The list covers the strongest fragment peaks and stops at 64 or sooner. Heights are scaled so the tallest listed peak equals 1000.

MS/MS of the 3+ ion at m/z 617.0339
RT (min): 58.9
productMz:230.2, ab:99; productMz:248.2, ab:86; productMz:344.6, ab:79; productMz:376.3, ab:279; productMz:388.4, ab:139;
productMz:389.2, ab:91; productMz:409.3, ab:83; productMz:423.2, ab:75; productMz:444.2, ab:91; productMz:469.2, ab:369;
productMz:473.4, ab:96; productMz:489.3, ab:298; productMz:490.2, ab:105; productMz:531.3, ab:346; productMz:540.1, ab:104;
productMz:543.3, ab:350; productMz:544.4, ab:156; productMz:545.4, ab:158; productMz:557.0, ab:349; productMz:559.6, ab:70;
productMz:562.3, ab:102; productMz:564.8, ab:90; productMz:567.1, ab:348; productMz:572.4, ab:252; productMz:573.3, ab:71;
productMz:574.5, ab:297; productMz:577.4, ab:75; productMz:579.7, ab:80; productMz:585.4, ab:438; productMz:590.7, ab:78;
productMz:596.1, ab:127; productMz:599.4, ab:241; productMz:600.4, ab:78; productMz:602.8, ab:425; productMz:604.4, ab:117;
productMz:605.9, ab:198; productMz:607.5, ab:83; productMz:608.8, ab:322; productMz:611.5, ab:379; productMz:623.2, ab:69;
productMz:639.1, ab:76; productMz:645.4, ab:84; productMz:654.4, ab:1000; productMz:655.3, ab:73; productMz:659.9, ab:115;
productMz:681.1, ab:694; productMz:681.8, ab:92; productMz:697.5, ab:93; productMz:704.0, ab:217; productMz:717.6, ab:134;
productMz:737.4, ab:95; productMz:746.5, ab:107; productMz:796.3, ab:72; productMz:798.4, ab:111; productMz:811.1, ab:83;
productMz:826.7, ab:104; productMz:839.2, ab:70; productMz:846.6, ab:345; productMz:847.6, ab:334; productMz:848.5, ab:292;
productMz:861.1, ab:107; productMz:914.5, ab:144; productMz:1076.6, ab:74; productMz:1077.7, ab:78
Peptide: (tmt)-K(tmt)EESEALDIK(tmt)
Certainty: almost certain, 99%
Modifications: a TMT 6/10/11-plex tag on the N-terminus, a TMT 6/10/11-plex tag on K1 and a TMT 6/10/11-plex tag on K10
Calculated monoisotopic mass: 1848.0813 Da
Explained intensity: 23%
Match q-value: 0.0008
Protein match: Tensin-4 (TNS4, Q8IZW8)
Organism: Homo sapiens
Neutral mass: 1848.080 Da
Fragment ions: y1 = 376.3; b3 2+ = 423.2; y2 = 489.3; y2 13C = 490.2; b5 2+ = 531.3; a1 = 559.6; b6 2+ or y8 2+ = 567.1; y3 = 604.4; b8 2+ = 681.1; y4 = 717.6; b9 2+ = 737.4; b4-H2O = 914.5

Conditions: This one is from Homo sapiens. Experimental condition: fraction: 18. The digestion used trypsin. Spectra from Orbitrap Fusion Lumos, fragmentation method CID. MS2 resolution: low (0.5 m/z tolerance).